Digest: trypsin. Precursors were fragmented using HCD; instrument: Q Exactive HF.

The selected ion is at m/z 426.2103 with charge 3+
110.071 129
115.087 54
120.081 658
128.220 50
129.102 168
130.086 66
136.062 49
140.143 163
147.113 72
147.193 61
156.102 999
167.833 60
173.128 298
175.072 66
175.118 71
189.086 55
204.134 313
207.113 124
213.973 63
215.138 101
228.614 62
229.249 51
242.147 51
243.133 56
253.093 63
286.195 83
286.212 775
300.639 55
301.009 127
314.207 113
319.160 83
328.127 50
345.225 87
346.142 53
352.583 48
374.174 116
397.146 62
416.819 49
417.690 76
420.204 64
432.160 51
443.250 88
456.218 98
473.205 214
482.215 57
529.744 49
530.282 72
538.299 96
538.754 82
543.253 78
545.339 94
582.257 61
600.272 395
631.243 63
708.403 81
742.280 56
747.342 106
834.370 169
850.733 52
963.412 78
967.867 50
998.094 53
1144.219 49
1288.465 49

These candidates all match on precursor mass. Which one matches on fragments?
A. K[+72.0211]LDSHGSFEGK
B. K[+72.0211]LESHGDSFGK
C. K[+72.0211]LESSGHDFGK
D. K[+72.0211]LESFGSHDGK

The answer is D.

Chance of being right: 0.90
Interpreted peaks: 110.071 immonium H, 120.081 immonium F, 129.102 y1-H2O, 130.086 y1-NH3, 147.113 y1, 173.128 a1, 204.134 y2, 215.138 int LE-CO, 228.614 y4++, 243.133 int LE, 253.093 int HD, 286.212 a2, 300.639 y6++, 314.207 b2, 319.160 y3, 374.174 y7++, 397.146 int GSHD, 417.690 y8++, 420.204 precursor-H2O+++, 443.250 b3, 456.218 y4, 473.205 y9-H2O++, 482.215 y9++, 529.744 y10-H2O++, 530.282 b4, 538.754 y10++, 543.253 y5, 582.257 y6-H2O, 600.272 y6, 747.342 y7, 834.370 y8, 963.412 y9